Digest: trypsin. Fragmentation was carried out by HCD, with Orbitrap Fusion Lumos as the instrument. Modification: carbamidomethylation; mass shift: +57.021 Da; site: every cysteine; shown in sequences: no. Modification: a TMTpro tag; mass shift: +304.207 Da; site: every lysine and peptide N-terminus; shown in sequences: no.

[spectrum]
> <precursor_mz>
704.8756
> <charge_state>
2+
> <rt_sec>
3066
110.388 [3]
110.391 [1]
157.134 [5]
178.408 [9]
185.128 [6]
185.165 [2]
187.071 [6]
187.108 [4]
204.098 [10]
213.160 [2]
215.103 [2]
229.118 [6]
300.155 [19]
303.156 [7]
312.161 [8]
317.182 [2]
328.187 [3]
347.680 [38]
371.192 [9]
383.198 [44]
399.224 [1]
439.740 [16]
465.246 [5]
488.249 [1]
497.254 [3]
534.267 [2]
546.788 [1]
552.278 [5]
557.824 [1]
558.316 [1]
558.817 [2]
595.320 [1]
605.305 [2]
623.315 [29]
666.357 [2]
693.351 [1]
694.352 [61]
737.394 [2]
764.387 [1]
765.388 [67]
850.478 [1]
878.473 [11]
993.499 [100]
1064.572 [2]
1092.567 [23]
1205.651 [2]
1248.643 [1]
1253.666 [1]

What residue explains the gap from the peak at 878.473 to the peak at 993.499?
The match is aspartate (D): gap 115.026, residue mass 115.027.

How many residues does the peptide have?
Peptide length = 11 residues.

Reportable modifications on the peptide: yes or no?
No, nothing to report.

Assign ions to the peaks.
y2 +AN (204.098); y3 +L (317.182); b1 +C (465.246); b2 +S (552.278); b3 +A (623.315); b4 +A (694.352); b5 +A (765.388); b6 +L (878.473); b7 +D (993.499); b8 +V (1092.567); b9 +L (1205.651); y2-NH3 (187.071); y3-NH3 (300.155); y4-NH3 (399.224); b2-H2O (534.267); b3-H2O (605.305); a3 (595.320); a4 (666.357); a5 (737.394); a6 (850.478); a8 (1064.572); int(AL-CO) (157.134); int(AL) (185.128); int(VL-CO) (185.165); int(DV-CO) (187.108); int(VL) (213.160); int(DV) (215.103); int(LD) (229.118); int(LDV) (328.187); int(AALD) (371.192)

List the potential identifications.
{"CSAAALDVLAN": "99%"}

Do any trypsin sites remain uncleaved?
Zero.

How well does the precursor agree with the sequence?
Against the calculated m/z of 704.8749, the error is +1.0 ppm.

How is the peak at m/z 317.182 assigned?
mz=317.182; ion=y3; description=the last 3 residues (LAN), charge 1+